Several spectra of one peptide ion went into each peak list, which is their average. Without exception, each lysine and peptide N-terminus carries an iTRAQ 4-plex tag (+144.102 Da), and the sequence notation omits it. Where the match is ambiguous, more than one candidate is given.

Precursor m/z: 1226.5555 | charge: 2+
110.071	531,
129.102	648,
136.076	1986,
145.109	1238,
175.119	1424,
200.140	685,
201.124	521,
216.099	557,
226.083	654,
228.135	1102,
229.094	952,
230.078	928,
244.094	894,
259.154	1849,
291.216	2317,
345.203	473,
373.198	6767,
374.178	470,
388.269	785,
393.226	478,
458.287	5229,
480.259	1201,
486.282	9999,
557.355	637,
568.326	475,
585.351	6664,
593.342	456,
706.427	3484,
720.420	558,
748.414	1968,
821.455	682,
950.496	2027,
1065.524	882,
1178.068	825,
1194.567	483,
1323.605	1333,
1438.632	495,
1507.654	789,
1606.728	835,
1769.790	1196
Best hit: NNIVYVS[Phospho]DEEDEDLISAFR
Probability: 99%
Chemical formula: C100[13C]3H159N25[15N]O41P; Matched intensity: 85%; Cleavages seen: 16 of 18; Order taken from the database: V6-S7, A17-F18
Fragment ions: 136.076 is imm(Y); 145.109 is tag ion; 175.119 is y1; 200.140 is NI-CO internal; 201.124 is IS internal; 228.135 is NI internal; 259.154 is b1; 345.203 is a2; 373.198 is b2; 393.226 is y3; 458.287 is a3; 480.259 is y4; 486.282 is b3; 557.355 is a4; 568.326 is b4-NH3; 585.351 is b4; 593.342 is y5; 706.427 is y6; 720.420 is a5; 748.414 is b5; 821.455 is y7; 950.496 is y8; 1065.524 is y9; 1194.567 is y10; 1323.605 is y11; 1438.632 is y12; 1507.654 is y13-H3PO4; 1606.728 is y14-H3PO4; 1769.790 is y15-H3PO4

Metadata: Sample organism: Plasmodium falciparum. Fragment ions were generated by HCD.